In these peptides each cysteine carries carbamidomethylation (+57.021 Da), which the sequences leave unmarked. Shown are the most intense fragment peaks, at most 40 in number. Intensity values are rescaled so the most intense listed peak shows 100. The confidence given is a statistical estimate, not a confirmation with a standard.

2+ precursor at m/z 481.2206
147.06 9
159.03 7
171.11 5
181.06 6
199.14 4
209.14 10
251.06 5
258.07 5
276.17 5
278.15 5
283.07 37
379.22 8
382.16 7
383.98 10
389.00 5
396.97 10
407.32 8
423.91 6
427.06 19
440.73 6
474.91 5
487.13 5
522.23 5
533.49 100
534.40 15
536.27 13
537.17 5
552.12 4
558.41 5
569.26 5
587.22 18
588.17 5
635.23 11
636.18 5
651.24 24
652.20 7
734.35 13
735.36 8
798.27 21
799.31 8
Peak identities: a2 at 283.07; y5 at 651.24; y6 at 798.27; b4 at 587.22; y1 at 147.06; y6 isotope at 799.31; y5 isotope at 652.20; y2-H2O at 258.07; b4-H2O at 569.26; y4 at 522.23; b4 isotope at 588.17; y2 at 276.17
Putative peptide: YFEM[Oxidation]VEK (confidence 0.99)
Formula: C44H64N8O14S
Calculated mass: 960.4263 Da
Precursor mass error: +0.4 ppm
Cleavages seen: 6 of 6
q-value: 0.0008
Protein's organism: Filifactor alocis
Neutral mass: 960.427 Da
Order not shown by the fragments: none

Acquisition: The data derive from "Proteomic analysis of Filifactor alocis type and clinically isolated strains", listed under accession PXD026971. Organism of origin: Filifactor alocis. The sample: material: cells; medium: fastidious anaerobe agar; time: 3 days; extract: tryptic digest (PreOmics iST). Proteins were proteolysed with trypsin. The peptide ions were fragmented by HCD; the mass spectrometer was Orbitrap Fusion. The fragment scans are low resolution (about ±0.5 m/z).